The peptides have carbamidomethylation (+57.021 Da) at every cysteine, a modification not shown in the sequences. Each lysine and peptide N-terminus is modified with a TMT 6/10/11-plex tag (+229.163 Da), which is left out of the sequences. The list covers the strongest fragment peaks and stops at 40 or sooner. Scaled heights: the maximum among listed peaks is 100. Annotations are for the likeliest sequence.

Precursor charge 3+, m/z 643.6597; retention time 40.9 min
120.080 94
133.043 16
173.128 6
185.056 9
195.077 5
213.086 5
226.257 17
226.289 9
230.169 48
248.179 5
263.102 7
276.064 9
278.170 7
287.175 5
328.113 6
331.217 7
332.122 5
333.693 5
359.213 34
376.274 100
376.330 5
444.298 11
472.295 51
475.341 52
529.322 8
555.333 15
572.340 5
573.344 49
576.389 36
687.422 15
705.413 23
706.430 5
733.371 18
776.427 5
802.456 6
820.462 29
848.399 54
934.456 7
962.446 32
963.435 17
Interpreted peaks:
y1+ +K: 376.27
y2+ +V: 475.34
y3+ +T: 576.39
y5+ +DE: 820.46
b1+ +E: 359.21
b2+ +I: 472.30
b3+ +T: 573.34
b4+ +C: 733.37
b5+ +D: 848.40
b6+ +N: 962.45
y4-H2O+: 687.42
y5-H2O+: 802.46
b3-H2O+: 555.33
a1+: 331.22
a2+: 444.30
int. FD: 263.10
int. CD: 276.06
imm F: 120.08
imm C(cam): 133.04
intact tag: 230.17
Suggested sequence: EITCDNFDETVK
Estimated confidence: 99%
Lower-ranked matches: none in contention
Elemental formula: C77[13C]8H135N17[15N]2O29S
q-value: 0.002

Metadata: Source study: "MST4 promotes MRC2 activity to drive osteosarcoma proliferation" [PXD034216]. Sampled organism(s): Homo sapiens. Digestion protease: trypsin. Acquisition details: instrument Orbitrap Fusion, fragmentation HCD.